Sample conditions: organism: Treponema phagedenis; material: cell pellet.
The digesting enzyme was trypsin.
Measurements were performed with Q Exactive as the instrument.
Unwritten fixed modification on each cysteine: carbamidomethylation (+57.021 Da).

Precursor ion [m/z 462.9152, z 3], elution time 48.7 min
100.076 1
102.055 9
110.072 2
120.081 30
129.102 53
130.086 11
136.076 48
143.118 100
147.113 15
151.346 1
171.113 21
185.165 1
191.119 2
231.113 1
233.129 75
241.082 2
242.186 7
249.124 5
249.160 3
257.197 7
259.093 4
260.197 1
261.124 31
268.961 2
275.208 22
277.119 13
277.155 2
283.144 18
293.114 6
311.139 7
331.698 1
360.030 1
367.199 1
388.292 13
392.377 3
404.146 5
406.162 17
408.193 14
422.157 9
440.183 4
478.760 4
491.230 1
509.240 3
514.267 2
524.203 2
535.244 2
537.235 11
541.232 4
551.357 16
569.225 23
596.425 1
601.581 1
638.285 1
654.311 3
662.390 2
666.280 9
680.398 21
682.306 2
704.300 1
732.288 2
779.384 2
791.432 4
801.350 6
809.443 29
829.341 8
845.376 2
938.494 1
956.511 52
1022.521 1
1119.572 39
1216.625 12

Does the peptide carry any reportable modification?
Nope.

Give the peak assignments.
147.113 y1 +K
275.208 y2 +K
388.292 y3 +I
551.357 y4 +Y
680.398 y5 +E
809.443 y6 +E
956.511 y7 +F
478.760 y7(2+)
1119.572 y8 +Y
1216.625 y9 +P
171.113 b2 +AV
129.102 y1-H2O
130.086 y1-NH3
257.197 y2-H2O
662.390 y5-H2O
331.698 y5-H2O(2+)
791.432 y6-H2O
938.494 y7-H2O
143.118 a2
233.129 internal PY-CO
241.082 internal EE-H2O
242.186 internal IK
249.124 internal FE-CO
249.160 internal YI-CO
259.093 internal EE
261.124 internal PY
277.119 internal FE
277.155 internal YI
283.144 internal YF-CO
293.114 internal EY
311.139 internal YF
404.146 internal EEY-H2O
406.162 internal FEE
408.193 internal PYF
422.157 internal EEY
440.183 internal YFE
535.244 internal EEYI
537.235 internal PYFE
569.225 internal YFEE
666.280 internal PYFEE
829.341 internal PYFEEY
102.055 immonium E
120.081 immonium F
136.076 immonium Y

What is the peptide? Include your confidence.
AVPYFEEYIKK
Chance of being right: 99%
Also possible: nothing close

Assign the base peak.
m/z 143.118 is labelled a2, which refers to the first 2 residues (AV), charge 1+, minus CO.